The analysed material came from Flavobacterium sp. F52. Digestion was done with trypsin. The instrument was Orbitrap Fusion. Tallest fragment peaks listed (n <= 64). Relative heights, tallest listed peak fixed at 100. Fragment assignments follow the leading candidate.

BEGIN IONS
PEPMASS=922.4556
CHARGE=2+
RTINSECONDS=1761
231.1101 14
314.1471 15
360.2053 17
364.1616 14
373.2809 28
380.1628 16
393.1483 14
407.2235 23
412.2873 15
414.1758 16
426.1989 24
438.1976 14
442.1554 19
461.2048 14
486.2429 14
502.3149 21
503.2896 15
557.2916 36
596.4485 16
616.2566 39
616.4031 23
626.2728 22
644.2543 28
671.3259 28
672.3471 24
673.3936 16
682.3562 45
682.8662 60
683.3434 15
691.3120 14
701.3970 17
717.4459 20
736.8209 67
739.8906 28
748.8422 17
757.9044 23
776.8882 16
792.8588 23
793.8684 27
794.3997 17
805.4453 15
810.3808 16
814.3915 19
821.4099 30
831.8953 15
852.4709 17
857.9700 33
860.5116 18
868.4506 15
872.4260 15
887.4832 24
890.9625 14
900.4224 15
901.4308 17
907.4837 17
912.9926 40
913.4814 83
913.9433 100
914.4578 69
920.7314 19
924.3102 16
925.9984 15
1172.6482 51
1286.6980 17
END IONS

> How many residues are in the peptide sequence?
15 residues long.

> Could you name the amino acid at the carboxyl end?
The residue is lysine (K).

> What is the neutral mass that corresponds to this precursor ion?
Neutral mass = 2 × (m/z − 1.00728) = 1842.897 Da.

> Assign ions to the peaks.
913.9433 (precursor-NH3²⁺), 682.3562 (y11²⁺), 616.2566 (a5), 821.4099 (y13²⁺), 373.2809 (y3), 644.2543 (b5), 739.8906 (y12²⁺), 887.4832 (y7), 792.8588 (b13²⁺), 502.3149 (y4), 810.3808 (b7-H2O)

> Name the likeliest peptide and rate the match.
TTYDYLAENRDELIK [secure]